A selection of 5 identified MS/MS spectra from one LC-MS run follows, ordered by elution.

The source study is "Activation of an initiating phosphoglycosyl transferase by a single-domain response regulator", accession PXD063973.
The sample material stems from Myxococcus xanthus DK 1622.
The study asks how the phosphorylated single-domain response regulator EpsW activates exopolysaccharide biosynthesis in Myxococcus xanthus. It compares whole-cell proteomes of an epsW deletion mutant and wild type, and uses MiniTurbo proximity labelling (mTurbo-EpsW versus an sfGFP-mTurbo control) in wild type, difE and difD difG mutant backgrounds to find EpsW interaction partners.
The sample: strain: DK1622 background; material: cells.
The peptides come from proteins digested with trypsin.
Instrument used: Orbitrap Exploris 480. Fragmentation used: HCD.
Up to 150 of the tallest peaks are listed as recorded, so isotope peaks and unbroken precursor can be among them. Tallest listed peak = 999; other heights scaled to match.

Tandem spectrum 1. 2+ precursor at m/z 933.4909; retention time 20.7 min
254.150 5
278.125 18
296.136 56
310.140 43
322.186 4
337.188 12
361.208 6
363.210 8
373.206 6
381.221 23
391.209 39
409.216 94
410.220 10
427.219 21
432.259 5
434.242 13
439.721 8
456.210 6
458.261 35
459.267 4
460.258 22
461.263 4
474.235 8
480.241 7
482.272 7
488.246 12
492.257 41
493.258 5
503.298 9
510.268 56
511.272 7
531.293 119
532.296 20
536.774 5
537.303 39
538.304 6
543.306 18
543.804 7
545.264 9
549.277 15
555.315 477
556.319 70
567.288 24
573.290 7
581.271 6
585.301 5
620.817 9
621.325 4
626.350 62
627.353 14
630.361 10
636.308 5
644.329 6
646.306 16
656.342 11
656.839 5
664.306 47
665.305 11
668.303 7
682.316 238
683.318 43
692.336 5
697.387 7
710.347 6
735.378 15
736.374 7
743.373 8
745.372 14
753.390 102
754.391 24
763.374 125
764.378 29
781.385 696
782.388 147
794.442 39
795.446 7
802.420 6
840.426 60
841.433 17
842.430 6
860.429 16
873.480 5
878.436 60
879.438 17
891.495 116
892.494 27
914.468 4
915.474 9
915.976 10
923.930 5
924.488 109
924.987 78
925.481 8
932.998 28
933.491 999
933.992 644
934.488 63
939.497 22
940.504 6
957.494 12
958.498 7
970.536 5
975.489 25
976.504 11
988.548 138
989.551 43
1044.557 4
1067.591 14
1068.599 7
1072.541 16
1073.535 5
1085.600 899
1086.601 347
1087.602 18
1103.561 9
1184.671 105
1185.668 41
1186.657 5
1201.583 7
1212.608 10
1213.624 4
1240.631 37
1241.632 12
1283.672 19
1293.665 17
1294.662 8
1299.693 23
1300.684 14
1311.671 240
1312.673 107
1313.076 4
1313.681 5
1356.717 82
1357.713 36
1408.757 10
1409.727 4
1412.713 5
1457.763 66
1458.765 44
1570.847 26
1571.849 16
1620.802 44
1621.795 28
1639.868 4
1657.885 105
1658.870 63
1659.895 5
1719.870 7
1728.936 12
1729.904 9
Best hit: HASLTGDVPPPPAAPPDVK (prob. 0.99)
Chemical formula: C84H132N22O26 | Protein: Uncharacterized protein (MXAN_2454, Q1D9J9) | Species: Myxococcus xanthus | Observed mass: 1864.967 Da | Stretches of unproven order: H1-A2
Assignments:
278.125: b3-H2O
296.136: b3
310.140: int. PPD
337.188: int. PPAA
361.208: y3
373.206: int. ASLT
391.209: b4-H2O
409.216: b4
410.220: b4 iso1
434.242: int. PPPAA
439.721: b9++
458.261: y4
459.267: y4 iso1
460.258: int. PPPPA
461.263: int. PPPPA iso1
482.272: a5
488.246: b10++
492.257: b5-H2O
493.258: b5-H2O iso1
510.268: b5
511.272: b5 iso1
531.293: int. PPPPAA
532.296: int. PPPPAA iso1
536.774: b11++
537.303: y5-H2O
538.304: y5-H2O iso1
543.306: y11++
543.804: y11++ iso1
549.277: b6-H2O
555.315: y5
556.319: y5 iso1
567.288: b6
585.301: b12++
620.817: b13++
626.350: y6
627.353: y6 iso1
656.342: b14++
656.839: b14++ iso1
664.306: b7-H2O
665.305: b7-H2O iso1
682.316: b7
683.318: b7 iso1
697.387: y7
753.390: b16++
763.374: b8-H2O
764.378: b8-H2O iso1
781.385: b8
782.388: b8 iso1
794.442: y8
795.446: y8 iso1
873.480: y9-H2O
878.436: b9
879.438: b9 iso1
891.495: y9
892.494: y9 iso1
924.488: precursor-H2O++
924.987: precursor-H2O++ iso1
925.481: precursor-H2O++ iso2
933.491: precursor++
933.992: precursor++ iso1
934.488: precursor++ iso2
970.536: y10-H2O
975.489: b10
988.548: y10
989.551: y10 iso1
1067.591: y11-H2O
1068.599: y11-H2O iso1
1072.541: b11
1073.535: b11 iso1
1085.600: y11
1086.601: y11 iso1
1087.602: y11 iso2
1184.671: y12
1185.668: y12 iso1
1240.631: b13
1241.632: b13 iso1
1283.672: a14
1293.665: b14-H2O
1294.662: b14-H2O iso1
1299.693: y13
1311.671: b14
1312.673: b14 iso1
1313.681: b14 iso2
1356.717: y14
1357.713: y14 iso1
1457.763: y15
1458.765: y15 iso1
1570.847: y16
1571.849: y16 iso1
1620.802: b17
1621.795: b17 iso1
1639.868: y17-H2O
1657.885: y17
1719.870: b18

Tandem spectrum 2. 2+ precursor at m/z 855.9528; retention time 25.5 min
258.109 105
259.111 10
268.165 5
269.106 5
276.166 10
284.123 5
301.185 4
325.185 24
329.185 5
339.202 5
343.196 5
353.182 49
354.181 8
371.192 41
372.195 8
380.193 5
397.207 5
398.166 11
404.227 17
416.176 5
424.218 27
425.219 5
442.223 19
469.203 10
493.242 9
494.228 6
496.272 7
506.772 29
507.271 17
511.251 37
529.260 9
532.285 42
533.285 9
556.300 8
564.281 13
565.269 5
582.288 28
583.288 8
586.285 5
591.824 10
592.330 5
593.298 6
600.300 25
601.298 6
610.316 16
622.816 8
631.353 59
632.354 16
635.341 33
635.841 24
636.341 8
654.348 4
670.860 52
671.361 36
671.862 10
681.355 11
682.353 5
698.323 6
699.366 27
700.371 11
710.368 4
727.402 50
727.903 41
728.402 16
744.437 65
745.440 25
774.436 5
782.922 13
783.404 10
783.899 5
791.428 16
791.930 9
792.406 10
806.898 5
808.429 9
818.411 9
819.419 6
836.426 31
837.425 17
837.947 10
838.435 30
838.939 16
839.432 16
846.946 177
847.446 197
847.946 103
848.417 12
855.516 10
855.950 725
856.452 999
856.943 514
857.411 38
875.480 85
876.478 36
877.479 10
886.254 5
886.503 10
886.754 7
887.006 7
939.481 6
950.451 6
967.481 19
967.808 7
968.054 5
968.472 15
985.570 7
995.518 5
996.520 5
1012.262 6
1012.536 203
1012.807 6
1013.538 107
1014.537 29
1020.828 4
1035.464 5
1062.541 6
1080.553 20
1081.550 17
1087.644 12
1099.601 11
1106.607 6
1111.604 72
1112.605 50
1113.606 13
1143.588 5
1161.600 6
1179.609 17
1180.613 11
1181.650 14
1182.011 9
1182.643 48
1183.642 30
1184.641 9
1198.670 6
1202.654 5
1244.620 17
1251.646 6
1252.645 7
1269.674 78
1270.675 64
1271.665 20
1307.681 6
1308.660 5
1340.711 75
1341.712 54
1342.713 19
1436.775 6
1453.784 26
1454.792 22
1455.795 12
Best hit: EQIASAVHMIVQQTR (prob. 0.99)
Chemical formula: C72H123N23O23S | Protein: Type II/IV secretion system protein (MXAN_3107, Q1D7R3) | Species: Myxococcus xanthus | Observed mass: 1709.891 Da | Stretches of unproven order: T14-R15
Assignments:
258.109: b2
259.111: b2 iso1
269.106: int. HM
276.166: y2
329.185: int. ASAV
343.196: a3
353.182: b3-H2O
371.192: b3
372.195: b3 iso1
404.227: y3
424.218: b4-H2O
425.219: b4-H2O iso1
506.772: y8++
507.271: y8++ iso1
511.251: b5-H2O
529.260: b5
532.285: y4
533.285: y4 iso1
556.300: y9++
582.288: b6-H2O
583.288: b6-H2O iso1
591.824: y10++
592.330: y10++ iso1
600.300: b6
601.298: b6 iso1
631.353: y5
632.354: y5 iso1
635.341: y11++
635.841: y11++ iso1
636.341: y11++ iso2
654.348: b12++
670.860: y12++
671.361: y12++ iso1
671.862: y12++ iso2
681.355: b7-H2O
682.353: b7-H2O iso1
699.366: b7
700.371: b7 iso1
727.402: y13++
727.903: y13++ iso1
728.402: y13++ iso2
744.437: y6
745.440: y6 iso1
782.922: y14-NH3++
791.428: y14++
791.930: y14++ iso1
808.429: a8
818.411: b8-H2O
819.419: b8-H2O iso1
836.426: b8
837.425: b8 iso1
846.946: precursor-H2O++
847.446: precursor-H2O++ iso1
847.946: precursor-H2O++ iso2
855.950: precursor++
856.452: precursor++ iso1
875.480: y7
876.478: y7 iso1
877.479: y7 iso2
995.518: y8-NH3
996.520: y8-NH3 iso1
1012.536: y8
1013.538: y8 iso1
1014.537: y8 iso2
1062.541: b10-H2O
1080.553: b10
1081.550: b10 iso1
1111.604: y9
1112.605: y9 iso1
1113.606: y9 iso2
1161.600: b11-H2O
1179.609: b11
1180.613: b11 iso1
1182.643: y10
1183.642: y10 iso1
1184.641: y10 iso2
1252.645: y11-NH3
1269.674: y11
1270.675: y11 iso1
1307.681: b12
1340.711: y12
1341.712: y12 iso1
1342.713: y12 iso2
1436.775: y13-NH3
1453.784: y13
1454.792: y13 iso1
1455.795: y13 iso2

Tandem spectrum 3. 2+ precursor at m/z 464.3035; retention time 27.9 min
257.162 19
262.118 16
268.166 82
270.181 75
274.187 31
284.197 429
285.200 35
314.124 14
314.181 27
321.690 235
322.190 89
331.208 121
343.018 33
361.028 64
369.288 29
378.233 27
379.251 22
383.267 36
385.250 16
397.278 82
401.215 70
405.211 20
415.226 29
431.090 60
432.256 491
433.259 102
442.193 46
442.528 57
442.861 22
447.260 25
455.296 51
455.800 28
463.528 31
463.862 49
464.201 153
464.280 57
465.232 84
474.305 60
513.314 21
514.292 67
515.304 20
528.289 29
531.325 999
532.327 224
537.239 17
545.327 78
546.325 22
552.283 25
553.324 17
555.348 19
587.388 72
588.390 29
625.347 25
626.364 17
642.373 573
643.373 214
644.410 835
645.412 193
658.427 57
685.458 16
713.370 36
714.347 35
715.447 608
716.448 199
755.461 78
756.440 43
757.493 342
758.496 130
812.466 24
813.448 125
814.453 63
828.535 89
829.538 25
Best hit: GLLLVTGVR (prob. 0.99)
Chemical formula: C42H78N12O11 | Protein: DnaJ domain protein (MXAN_0645, Q1DEL0) | Species: Myxococcus xanthus | Observed mass: 926.592 Da | Stretches of unproven order: G1-L2, V8-R9
Assignments:
257.162: y2-NH3
274.187: y2
284.197: b3
285.200: b3 iso1
314.181: y3-NH3
331.208: y3
369.288: a4
379.251: y7++
397.278: b4
415.226: y4-NH3
432.256: y4
433.259: y4 iso1
455.296: precursor-H2O++
455.800: precursor-H2O++ iso1
513.314: y5-H2O
514.292: y5-NH3
531.325: y5
532.327: y5 iso1
644.410: y6
645.412: y6 iso1
757.493: y7
758.496: y7 iso1

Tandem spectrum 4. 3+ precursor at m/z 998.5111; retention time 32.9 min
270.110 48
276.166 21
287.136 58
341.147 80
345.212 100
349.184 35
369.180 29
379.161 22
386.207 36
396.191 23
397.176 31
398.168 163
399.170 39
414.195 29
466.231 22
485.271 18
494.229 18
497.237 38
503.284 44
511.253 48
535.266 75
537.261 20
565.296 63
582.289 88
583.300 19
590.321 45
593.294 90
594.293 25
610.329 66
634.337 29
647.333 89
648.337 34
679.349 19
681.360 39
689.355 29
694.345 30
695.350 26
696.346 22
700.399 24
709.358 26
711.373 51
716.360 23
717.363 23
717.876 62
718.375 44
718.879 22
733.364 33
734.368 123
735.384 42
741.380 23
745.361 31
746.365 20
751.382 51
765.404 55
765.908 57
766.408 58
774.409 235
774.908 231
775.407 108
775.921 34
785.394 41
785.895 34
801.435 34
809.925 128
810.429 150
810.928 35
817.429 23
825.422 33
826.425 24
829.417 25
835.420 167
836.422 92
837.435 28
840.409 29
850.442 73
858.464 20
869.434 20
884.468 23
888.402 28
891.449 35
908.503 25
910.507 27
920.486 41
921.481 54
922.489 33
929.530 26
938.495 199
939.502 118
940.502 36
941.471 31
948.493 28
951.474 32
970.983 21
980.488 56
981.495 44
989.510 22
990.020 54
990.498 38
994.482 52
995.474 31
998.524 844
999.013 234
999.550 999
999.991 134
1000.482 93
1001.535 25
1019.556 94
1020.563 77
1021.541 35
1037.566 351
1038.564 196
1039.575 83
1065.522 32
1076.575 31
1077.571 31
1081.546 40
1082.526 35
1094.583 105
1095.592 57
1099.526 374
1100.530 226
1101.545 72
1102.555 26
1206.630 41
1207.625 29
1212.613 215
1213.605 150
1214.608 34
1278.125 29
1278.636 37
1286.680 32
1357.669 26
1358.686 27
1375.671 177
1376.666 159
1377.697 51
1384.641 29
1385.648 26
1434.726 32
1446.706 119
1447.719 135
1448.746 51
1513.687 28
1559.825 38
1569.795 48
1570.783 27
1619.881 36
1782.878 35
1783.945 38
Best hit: QPSTPVTGGIVGPDQLAYITYTSGSTGTPK (prob. 0.99)
Chemical formula: C132H209N33O46 | Protein: Non-ribosomal peptide synthetase/polyketide synthase (MXAN_3779, Q1D5W2) | Species: Myxococcus xanthus | Observed mass: 2992.511 Da | Stretches of unproven order: Q1-T4, P13-Q15, T20-Y21, T26-G27, T28-K30
Assignments:
270.110: int. GPD
341.147: int. PDQ
345.212: y3
369.180: int. VGPD
386.207: a4
396.191: b4-H2O
397.176: b4-NH3
398.168: int. GPDQ
399.170: int. GPDQ iso1
414.195: b4
485.271: y5-H2O
494.229: b5-NH3
503.284: y5
511.253: b5
590.321: y6
593.294: b6-NH3
594.293: b6-NH3 iso1
610.329: b6
647.333: y7
648.337: y7 iso1
679.349: y13-H2O++
694.345: b7-NH3
695.350: b7-NH3 iso1
711.373: b7
716.360: y8-H2O
734.368: y8
825.422: b9
826.425: b9 iso1
835.420: y9
836.422: y9 iso1
910.507: a10
920.486: b10-H2O
921.481: b10-NH3
922.489: b10-NH3 iso1
938.495: b10
939.502: b10 iso1
940.502: b10 iso2
941.471: y18-H2O++
980.488: y10-H2O
981.495: y10-H2O iso1
1019.556: b11-H2O
1020.563: b11-H2O iso1
1037.566: b11
1038.564: b11 iso1
1039.575: b11 iso2
1076.575: b12-H2O
1077.571: b12-H2O iso1
1094.583: b12
1095.592: b12 iso1
1099.526: y11
1100.530: y11 iso1
1212.613: y12
1213.605: y12 iso1
1214.608: y12 iso2
1357.669: y13-H2O
1375.671: y13
1376.666: y13 iso1
1434.726: b15
1446.706: y14
1447.719: y14 iso1
1559.825: y15

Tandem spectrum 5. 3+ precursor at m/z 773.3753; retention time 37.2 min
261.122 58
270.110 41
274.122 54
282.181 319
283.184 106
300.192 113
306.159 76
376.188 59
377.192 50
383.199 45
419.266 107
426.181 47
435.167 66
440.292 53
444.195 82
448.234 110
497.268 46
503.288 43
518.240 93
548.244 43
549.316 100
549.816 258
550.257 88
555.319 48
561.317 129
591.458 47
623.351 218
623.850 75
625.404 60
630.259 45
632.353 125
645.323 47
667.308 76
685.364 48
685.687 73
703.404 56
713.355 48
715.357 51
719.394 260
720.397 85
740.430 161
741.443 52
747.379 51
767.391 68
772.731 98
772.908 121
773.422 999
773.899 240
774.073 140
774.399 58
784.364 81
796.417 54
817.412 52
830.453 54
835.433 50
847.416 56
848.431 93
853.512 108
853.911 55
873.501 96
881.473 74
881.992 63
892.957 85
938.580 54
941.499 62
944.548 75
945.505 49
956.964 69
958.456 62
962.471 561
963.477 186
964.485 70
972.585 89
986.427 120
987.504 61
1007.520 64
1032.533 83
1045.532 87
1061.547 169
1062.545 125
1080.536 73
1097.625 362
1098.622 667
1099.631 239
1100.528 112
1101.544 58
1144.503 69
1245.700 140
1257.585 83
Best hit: GTPGMTGADLENLVNESALMAAR (prob. 0.90)
Chemical formula: C95H160N28O35S2 | Protein: ATP-dependent zinc metalloprotease FtsH (ftsH, Q1D491) | Species: Myxococcus xanthus | Observed mass: 2317.104 Da | Stretches of unproven order: G1-T2, P3-M5, T6-N12, M20-R23
Assignments:
274.122: int. MAA
426.181: b5-H2O
444.195: b5
448.234: y4
561.317: y5
632.353: y6
719.394: y7
720.397: y7 iso1
767.391: precursor-H2O+++
848.431: y8
962.471: y9
963.477: y9 iso1
964.485: y9 iso2
1061.547: y10
1062.545: y10 iso1
1080.536: y21++
1144.503: b12
1257.585: b13